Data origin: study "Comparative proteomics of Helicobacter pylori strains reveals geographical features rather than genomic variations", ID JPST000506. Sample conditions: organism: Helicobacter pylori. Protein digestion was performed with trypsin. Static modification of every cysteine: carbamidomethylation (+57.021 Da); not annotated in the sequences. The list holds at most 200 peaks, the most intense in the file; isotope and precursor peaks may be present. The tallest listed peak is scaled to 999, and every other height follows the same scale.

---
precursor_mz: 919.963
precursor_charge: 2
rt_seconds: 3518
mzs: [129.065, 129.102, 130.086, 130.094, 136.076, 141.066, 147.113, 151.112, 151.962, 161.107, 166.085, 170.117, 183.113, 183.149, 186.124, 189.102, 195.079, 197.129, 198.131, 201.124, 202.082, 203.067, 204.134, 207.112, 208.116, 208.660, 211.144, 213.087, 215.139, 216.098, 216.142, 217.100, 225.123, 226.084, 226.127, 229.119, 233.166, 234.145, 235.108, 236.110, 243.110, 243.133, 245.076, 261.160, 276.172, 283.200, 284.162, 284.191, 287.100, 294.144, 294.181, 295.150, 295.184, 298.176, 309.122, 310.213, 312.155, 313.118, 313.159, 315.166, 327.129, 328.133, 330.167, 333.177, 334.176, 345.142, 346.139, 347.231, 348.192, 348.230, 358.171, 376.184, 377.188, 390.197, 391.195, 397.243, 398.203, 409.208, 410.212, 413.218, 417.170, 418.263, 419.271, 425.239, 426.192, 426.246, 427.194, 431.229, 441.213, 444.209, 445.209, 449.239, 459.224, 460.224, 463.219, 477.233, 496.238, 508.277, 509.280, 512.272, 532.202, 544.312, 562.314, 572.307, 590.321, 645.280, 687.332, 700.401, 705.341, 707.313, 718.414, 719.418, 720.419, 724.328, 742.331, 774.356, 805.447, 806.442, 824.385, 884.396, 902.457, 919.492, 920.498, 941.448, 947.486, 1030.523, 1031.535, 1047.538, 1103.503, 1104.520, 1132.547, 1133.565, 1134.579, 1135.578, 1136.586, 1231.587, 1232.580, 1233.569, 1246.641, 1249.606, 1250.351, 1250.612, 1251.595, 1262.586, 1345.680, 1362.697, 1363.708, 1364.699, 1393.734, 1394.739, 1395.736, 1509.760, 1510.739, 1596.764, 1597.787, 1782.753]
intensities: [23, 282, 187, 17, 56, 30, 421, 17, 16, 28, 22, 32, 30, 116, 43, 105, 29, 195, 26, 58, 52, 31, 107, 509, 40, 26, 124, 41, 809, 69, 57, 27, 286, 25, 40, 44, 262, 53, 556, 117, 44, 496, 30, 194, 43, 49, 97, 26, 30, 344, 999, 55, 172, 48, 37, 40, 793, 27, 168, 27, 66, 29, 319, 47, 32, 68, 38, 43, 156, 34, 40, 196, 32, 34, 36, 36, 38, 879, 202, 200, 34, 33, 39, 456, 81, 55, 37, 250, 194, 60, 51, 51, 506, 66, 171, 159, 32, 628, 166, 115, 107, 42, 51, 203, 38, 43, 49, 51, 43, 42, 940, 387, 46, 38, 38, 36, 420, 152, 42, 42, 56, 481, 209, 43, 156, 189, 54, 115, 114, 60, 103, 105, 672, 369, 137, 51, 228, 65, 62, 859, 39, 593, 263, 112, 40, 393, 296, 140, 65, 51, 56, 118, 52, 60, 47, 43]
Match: ELSFLDSQNSPIVDFK
Confidence: 65%
Other contenders: EISFLDSQNSPIVDFK [30%]
Annotation for the first candidate: y1 at 147.113, y2 at 294.181, y3 at 409.208, y4 at 508.277, y6 at 718.414, y7 at 805.447, y9 at 1047.538, y10 at 1134.579, y11 at 1249.606, y12 at 1362.697, y13 at 1509.760, b2 at 243.133, b3 at 330.167, b4 at 477.233, b5 at 590.321, b6 at 705.341, y1-H2O at 129.102, y1-NH3 at 130.086, y2-H2O at 276.172, y3-H2O at 391.195, y6-H2O at 700.401, y9-NH3 at 1030.523, y11-H2O at 1231.587, y11-NH3 at 1232.580, b2-H2O at 225.123, b3-H2O at 312.155, b4-H2O at 459.224, b5-H2O at 572.307, b6-H2O at 687.332, b10-H2O at 1103.503, a2 at 215.139, a4 at 449.239, internal LS-H2O at 183.113, internal PI-CO at 183.149, internal LS at 201.124, internal NS at 202.082, internal DS at 203.067, internal SF-CO at 207.112, internal PI at 211.144, internal SQ at 216.098, internal SF-H2O at 217.100, internal LD at 229.119, internal FL-CO at 233.166, internal SF at 235.108, internal QN at 243.110, internal FL at 261.160, internal SPI at 298.176, internal PIV at 310.213, internal LSF at 348.192, internal FLD at 376.184, internal SPIV at 397.243, internal SQNS at 417.170, internal PIVD at 425.239, internal QNSP at 427.194, internal SFLD at 463.219, internal SF-CO M+1 at 208.116, a2 M+1 at 216.142, b2-H2O M+1 at 226.127, internal SF M+1 at 236.110, y2 M+1 at 295.184, b3-H2O M+1 at 313.159, internal FLD M+1 at 377.188, y3 M+1 at 410.212, internal PIVD M+1 at 426.246, b4-H2O M+1 at 460.224, y4 M+1 at 509.280, y6 M+1 at 719.418, y6 M+2 at 720.419, y7 M+1 at 806.442, y9-NH3 M+1 at 1031.535, b10-H2O M+1 at 1104.520, y10 M+1 at 1135.578, y10 M+2 at 1136.586, y11-NH3 M+1 at 1233.569, y11 M+1 at 1250.612, y11 M+2 at 1251.595, y12 M+1 at 1363.708, y12 M+2 at 1364.699, y13 M+1 at 1510.739
Further peaks fit a co-eluting peptide: ETNVFLWGDDQIALSK [z=2] - y2 at 234.145, b3 at 345.142, y3 at 347.231, y4 at 418.263, b4 at 444.209